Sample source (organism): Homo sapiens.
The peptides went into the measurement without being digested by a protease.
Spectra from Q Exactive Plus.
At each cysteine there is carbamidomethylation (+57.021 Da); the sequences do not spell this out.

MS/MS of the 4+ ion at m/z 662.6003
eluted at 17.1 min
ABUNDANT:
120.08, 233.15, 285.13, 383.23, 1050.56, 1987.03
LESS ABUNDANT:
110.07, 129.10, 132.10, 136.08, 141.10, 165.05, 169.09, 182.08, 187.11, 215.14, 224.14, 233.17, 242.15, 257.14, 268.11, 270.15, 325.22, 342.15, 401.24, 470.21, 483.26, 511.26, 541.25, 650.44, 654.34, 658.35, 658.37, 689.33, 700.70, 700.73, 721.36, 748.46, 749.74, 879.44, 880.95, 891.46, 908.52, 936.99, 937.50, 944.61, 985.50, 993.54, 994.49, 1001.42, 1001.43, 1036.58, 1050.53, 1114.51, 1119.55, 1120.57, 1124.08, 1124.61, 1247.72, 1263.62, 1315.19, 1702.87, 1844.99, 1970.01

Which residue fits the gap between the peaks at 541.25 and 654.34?
Between the peaks lies a gap of 113.09, matching leucine or isoleucine (L/I), for which the residue mass is 113.08.

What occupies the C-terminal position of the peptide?
L/I, leucine or isoleucine.

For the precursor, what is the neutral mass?
Using (m/z − 1.00728) × 4, the mass is 2646.372 Da.

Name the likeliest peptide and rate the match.
1. FHGQALTNKNYRIDTINLFPATL - 99%

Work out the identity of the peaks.
imm H = 110.07, imm F = 120.08, y1 = 132.10, imm Y = 136.08, y2-H2O = 215.14, y2 = 233.15, a2 = 257.14, internal PAT = 270.15, b2 = 285.13, b3 = 342.15, y4-H2O = 383.23, y4 = 401.24, b4 = 470.21, b5 = 541.25, b6 = 654.34, prec-NH3++++ = 658.35, b18+++ = 700.70, b19+++ = 749.74, b16++ = 936.99, b16++ isotope = 937.50, b17-NH3++ = 985.50, b18++ = 1050.56, b19++ = 1124.08, b17-NH3 = 1970.01, b17 = 1987.03

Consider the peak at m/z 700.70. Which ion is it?
For m/z 700.70, the assignment is b18+++: the first 18 residues (FHGQALTNKNYRIDTINL), charge 3+.

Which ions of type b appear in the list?
b2, b3, b4, b5, b6, b16, b17, b18 and b19.